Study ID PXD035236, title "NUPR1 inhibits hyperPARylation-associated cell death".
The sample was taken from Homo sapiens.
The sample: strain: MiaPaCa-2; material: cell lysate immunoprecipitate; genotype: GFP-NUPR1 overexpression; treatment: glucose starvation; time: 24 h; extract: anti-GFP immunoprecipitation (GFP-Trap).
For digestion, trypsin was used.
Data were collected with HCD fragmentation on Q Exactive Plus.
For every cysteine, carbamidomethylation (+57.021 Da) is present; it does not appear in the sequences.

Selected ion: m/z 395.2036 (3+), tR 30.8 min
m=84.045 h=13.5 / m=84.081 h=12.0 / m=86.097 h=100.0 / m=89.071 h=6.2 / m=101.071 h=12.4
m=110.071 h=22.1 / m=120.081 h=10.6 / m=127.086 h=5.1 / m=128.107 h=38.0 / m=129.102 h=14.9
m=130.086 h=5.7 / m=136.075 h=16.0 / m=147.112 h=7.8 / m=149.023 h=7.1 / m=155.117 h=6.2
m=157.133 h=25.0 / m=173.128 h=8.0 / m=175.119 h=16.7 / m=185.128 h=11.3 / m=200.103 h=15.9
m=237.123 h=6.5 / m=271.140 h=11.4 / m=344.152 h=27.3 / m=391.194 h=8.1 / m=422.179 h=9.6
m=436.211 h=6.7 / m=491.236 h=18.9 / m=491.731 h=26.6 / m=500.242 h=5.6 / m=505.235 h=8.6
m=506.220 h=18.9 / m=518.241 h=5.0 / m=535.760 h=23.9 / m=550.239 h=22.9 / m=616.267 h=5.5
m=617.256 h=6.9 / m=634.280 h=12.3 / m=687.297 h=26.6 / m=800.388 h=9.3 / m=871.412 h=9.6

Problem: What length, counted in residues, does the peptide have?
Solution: It contains 10 residues.

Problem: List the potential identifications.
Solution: LAQALHQCSR 0.99

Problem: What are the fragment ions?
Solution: {"imm(Q-17)": 84.045, "imm(L/I)": 86.097, "imm(Q)": 101.071, "imm(H)": 110.071, "a2": 157.133, "y1": 175.119, "b2": 185.128, "int. AQ": 200.103, "int. AQA": 271.140, "y5^2": 344.152, "y3": 422.179, "y7^2": 436.211, "y8-18^2": 491.236, "y8-17^2": 491.731, "y8^2": 500.242, "y9^2": 535.760, "y4": 550.239, "y5": 687.297, "y6": 800.388, "y7": 871.412}

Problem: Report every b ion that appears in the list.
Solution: b2.

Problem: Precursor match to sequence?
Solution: m/z calculated: 395.2049. Resulting error: -3.2 ppm.

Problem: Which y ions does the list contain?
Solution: y1, y3, y4, y5, y6, y7, y8 and y9.

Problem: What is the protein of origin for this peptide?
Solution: Receptor-interacting serine/threonine-protein kinase 1 (RIPK1, Q13546), residues 649 to 658.